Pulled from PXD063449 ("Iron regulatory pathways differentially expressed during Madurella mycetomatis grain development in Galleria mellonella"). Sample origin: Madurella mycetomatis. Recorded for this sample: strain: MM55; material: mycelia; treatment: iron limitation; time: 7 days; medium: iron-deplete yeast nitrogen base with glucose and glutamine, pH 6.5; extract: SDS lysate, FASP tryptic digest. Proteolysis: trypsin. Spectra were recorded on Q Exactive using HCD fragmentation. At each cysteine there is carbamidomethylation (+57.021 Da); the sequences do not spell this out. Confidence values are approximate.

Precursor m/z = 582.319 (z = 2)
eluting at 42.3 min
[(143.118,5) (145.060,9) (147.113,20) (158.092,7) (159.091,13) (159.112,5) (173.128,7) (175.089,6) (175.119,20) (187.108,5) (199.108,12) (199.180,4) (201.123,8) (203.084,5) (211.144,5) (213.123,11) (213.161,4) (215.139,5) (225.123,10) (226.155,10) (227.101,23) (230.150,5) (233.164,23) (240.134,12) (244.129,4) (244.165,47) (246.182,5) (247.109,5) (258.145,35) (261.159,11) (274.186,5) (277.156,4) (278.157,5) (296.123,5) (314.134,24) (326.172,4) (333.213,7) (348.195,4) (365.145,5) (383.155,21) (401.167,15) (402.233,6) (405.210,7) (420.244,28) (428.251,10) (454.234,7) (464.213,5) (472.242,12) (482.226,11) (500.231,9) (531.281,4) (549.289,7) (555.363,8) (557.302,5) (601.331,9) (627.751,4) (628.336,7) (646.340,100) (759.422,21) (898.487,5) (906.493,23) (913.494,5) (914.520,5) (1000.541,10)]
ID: SGIFLPESSVK
Chance of being right: 0.99
Alternatives: -
Modifications: none
Intensity explained: 47%
Backbone bonds with an ion: 9 of 10
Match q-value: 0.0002
From protein: 10 kDa heat shock protein, mitochondrial (MMYC01_200916, A0A175WF15)
Protein positions: 46-56
Observed mass: 1162.623 Da
Termini: one end was not made by the enzyme
Labelled peaks: 147.113 y1 +K | 246.182 y2 +V | 333.213 y3 +S | 420.244 y4 +S | 549.289 y5 +E | 646.340 y6 +P | 759.422 y7 +L | 906.493 y8 +F | 145.060 b2 +SG | 258.145 b3 +I | 405.210 b4 +F | 402.233 y4-18 | 531.281 y5-18 | 628.336 y6-18 | 240.134 b3-18 | 230.150 a3 | 296.123 int. PES-18 | 314.134 int. PES | 401.167 int. PESS | 500.231 int. PESSV